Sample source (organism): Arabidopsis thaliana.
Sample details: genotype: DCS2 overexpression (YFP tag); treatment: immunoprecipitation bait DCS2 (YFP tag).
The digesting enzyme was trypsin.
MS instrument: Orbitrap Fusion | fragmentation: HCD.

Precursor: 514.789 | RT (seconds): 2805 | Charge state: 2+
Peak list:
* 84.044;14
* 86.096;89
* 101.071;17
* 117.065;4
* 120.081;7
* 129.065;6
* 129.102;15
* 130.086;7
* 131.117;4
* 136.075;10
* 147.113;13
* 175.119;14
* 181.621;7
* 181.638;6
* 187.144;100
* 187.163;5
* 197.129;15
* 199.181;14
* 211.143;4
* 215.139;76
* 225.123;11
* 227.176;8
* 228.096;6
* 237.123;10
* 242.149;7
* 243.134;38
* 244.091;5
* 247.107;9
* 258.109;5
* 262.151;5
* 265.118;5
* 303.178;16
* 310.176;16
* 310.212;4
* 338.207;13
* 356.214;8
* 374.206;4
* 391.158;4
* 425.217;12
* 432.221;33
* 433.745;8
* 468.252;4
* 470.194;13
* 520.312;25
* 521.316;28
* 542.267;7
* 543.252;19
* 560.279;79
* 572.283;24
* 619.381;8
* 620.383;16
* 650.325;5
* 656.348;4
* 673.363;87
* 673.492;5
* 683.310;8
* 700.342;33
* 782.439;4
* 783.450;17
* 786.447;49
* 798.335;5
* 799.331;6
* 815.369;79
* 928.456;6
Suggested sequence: ELLLQEGAR - 0.99
Modifications: none; Calculated monoisotopic mass: 1027.5662 Da; Matched intensity: 51%; Backbone bonds with an ion: 6 of 8; Measured neutral mass: 1027.563 Da; Specificity: one end was not made by the enzyme; Order taken from the database: E1-L2, G7-A8
Fragment annotation: imm. E-H2O = 84.04; imm. L/I = 86.10; imm. Q = 101.07; GA internal = 129.07; y1 = 175.12; LL-CO internal = 199.18; a2 = 215.14; b2-H2O = 225.12; LL internal = 227.18; LQ internal = 242.15; b2 = 243.13; QE internal = 258.11; y3 = 303.18; b3-H2O = 338.21; b3 = 356.21; y4 = 432.22; y5-H2O = 542.27; y5-NH3 = 543.25; y5 = 560.28; y6 = 673.36; y7 = 786.45